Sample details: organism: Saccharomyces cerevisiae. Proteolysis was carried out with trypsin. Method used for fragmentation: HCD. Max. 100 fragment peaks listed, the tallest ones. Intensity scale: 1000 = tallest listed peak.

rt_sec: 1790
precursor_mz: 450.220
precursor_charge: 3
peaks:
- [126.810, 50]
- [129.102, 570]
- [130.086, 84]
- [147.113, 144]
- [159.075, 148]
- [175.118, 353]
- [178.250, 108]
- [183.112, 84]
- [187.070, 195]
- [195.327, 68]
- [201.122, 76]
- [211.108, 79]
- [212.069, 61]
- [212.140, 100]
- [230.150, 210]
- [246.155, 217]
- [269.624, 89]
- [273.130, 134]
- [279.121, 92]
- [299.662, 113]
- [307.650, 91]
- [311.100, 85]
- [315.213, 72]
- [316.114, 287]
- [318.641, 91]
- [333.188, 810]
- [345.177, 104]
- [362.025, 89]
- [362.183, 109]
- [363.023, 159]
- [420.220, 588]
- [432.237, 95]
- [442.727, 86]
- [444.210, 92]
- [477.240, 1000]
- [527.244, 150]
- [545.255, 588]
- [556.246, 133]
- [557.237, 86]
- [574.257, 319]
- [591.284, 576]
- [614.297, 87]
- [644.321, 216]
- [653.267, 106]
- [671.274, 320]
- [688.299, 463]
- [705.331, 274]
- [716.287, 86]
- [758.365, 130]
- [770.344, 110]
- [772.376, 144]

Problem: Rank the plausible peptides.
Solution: TKDAEVNNGSSAR [0.99]

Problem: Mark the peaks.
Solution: 175.12 -> y1; 246.16 -> y2; 333.19 -> y3; 420.22 -> y4; 477.24 -> y5; 591.28 -> y6; 705.33 -> y7; 230.15 -> b2; 345.18 -> b3; 545.26 -> b5; 273.13 -> b5²⁺; 644.32 -> b6; 758.37 -> b7; 574.26 -> y6-NH3; 688.30 -> y7-NH3; 212.14 -> b2-H2O; 527.24 -> b5-H2O; 444.21 -> precursor-H2O³⁺; 159.08 -> int(SA); 187.07 -> int(DA); 316.11 -> int(DAE)

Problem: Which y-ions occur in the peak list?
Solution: y1, y2, y3, y4, y5, y6 and y7.